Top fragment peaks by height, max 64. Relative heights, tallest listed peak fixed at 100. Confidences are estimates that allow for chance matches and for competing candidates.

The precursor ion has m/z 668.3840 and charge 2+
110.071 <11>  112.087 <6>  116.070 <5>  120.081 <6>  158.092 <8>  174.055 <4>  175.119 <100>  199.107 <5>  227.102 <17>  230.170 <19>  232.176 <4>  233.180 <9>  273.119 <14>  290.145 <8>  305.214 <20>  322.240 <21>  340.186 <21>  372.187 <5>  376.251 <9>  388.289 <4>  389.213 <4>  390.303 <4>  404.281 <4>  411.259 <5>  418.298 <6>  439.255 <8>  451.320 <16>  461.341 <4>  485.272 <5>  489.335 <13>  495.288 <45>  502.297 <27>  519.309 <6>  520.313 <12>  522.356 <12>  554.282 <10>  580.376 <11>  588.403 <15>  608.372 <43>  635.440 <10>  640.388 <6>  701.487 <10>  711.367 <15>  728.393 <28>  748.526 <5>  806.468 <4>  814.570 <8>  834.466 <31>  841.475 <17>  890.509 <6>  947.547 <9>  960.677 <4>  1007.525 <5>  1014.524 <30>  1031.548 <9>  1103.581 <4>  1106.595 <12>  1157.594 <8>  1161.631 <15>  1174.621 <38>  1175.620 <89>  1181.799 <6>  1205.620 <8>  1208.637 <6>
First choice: [+304.2071]-W[+3.9949]LPELVDR - strong
Molecular formula: C55[13C]7H99N13[15N]2O17 | Precursor mass error: +1.2 ppm | Share of listed intensity explained: 49% | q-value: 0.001 | Measured neutral mass: 1334.753 Da | Residues whose order the peaks leave open: P3-E4
Identified fragments: 112.087 Imm-R-NH3, 158.092 y1-NH3+, 175.119 y1+, 199.107 int(PE-CO), 227.102 int(PE), 273.119 y2-NH3+, 290.145 y2+, 305.214 tag ion, 340.186 int(LPE), 372.187 y3-NH3+, 389.213 y3+, 439.255 int(PELV), 485.272 y4-NH3+, 495.288 b1+, 502.297 y4+, 554.282 int(PELVD), 580.376 a2+, 608.372 b2+, 711.367 y6-NH3+, 728.393 y6+, 806.468 a4+, 834.466 b4+, 841.475 y7+, 947.547 b5+

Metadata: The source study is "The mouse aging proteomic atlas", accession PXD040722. Sample from Mus musculus. Recorded for this sample: strain: C57BL/6J; genotype: wild type; mixed in run: ages 6, 15, 24 and 30 months. Cleavage enzyme: trypsin. The instrument in this experiment was Orbitrap Fusion Lumos.